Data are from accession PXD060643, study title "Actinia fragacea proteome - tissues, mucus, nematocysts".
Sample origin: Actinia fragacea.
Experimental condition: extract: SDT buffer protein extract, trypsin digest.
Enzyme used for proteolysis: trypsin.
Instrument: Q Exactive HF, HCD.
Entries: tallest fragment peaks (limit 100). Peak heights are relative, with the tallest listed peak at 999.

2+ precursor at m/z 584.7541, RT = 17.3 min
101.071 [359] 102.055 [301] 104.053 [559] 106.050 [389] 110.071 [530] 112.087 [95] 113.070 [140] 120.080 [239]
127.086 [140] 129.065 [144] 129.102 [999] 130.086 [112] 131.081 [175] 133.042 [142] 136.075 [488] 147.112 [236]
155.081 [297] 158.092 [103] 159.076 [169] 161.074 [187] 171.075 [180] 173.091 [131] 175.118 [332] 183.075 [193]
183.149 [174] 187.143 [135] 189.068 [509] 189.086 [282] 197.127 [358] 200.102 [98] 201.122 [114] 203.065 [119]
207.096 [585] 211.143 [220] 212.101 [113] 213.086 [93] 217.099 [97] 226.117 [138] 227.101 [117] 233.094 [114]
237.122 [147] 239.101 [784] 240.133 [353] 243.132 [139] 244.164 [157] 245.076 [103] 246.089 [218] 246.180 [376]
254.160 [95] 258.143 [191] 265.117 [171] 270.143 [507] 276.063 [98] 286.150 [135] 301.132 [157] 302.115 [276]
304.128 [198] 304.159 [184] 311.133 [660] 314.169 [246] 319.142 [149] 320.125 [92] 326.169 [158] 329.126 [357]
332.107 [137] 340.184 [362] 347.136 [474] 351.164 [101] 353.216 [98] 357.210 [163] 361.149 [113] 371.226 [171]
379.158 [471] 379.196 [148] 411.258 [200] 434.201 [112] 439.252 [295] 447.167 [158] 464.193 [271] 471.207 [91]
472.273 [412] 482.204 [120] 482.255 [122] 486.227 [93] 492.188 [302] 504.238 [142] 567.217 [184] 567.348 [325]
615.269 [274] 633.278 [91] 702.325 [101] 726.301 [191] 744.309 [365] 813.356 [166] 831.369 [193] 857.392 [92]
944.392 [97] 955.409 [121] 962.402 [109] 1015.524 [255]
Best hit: EKLESDEMTS (almost certain)
Calculated monoisotopic mass: 1167.4965 Da
Precursor error: -2.5 ppm
Source protein: Rootletin-like isoform X1 (LOC116290534, A0A6P8HCS5)
Position in protein: 1947-1956
Peptide ends: one end was not made by the enzyme
Peak annotations: y1 106.050; y2 207.096; b2 258.143; b3 371.226; b6 702.325; b7 831.369; b8 962.402; y2-H2O 189.086; y3-H2O 320.125; b2-H2O 240.133; b3-H2O 353.216; b4-H2O 482.255; b7-H2O 813.356; b8-H2O 944.392; a1 102.055; immonium M 104.053